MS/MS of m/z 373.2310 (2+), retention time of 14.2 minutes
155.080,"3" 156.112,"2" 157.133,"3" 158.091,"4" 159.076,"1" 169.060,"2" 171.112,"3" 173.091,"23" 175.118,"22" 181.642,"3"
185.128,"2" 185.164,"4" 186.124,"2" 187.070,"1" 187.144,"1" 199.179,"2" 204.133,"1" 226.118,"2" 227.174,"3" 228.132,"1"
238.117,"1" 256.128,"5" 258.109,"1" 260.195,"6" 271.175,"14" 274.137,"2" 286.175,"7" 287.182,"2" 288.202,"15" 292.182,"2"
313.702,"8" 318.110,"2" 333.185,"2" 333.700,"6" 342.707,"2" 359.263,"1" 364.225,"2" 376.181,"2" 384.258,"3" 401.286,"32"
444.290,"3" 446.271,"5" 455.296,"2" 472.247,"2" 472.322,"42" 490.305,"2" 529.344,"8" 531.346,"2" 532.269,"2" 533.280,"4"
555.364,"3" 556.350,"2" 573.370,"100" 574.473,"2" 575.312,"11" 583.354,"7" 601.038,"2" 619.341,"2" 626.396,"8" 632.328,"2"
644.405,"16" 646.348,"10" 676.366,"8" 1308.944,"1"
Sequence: TATAILR
P(correct): 0.99
Runners-up: -
Modifications: none
Elemental formula: C32H60N10O10
Theoretical neutral mass: 744.4494 Da
Precursor error: -2.6 ppm
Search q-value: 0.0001
Protein: Cell division control protein 48 (CDC48, P25694)
Position in protein: 22-28
Organism: Saccharomyces cerevisiae
Ion assignments:
* 155.080 = b2-H2O
* 157.133 = int AI-CO
* 158.091 = y1-NH3
* 173.091 = b2
* 175.118 = y1
* 185.128 = int AI
* 199.179 = int IL-CO
* 227.174 = int IL
* 256.128 = b3-H2O
* 271.175 = y2-NH3
* 274.137 = b3
* 286.175 = int TAI
* 288.202 = y2
* 313.702 = y6-H2O^2
* 364.225 = prec-H2O^2
* 384.258 = y3-NH3
* 401.286 = y3
* 455.296 = y4-NH3
* 472.322 = y4
* 555.364 = y5-H2O
* 573.370 = y5
* 626.396 = y6-H2O
* 644.405 = y6
Looks chimeric with: VAELASR (2+, m/z 373.21): b2 171.112, y3 333.185, y4 446.271, y5 575.312, y6 646.348

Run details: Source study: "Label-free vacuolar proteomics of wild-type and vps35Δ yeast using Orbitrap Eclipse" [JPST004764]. Sample species: Saccharomyces cerevisiae. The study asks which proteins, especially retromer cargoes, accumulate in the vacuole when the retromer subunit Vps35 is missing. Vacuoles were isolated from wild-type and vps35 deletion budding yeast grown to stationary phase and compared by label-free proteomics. Experimental condition: strain: BY4741; material: isolated vacuoles; genotype: vps35 deletion; time: stationary phase. Digestion: trypsin. Tandem mass spectra were obtained on Orbitrap Eclipse by means of HCD fragmentation.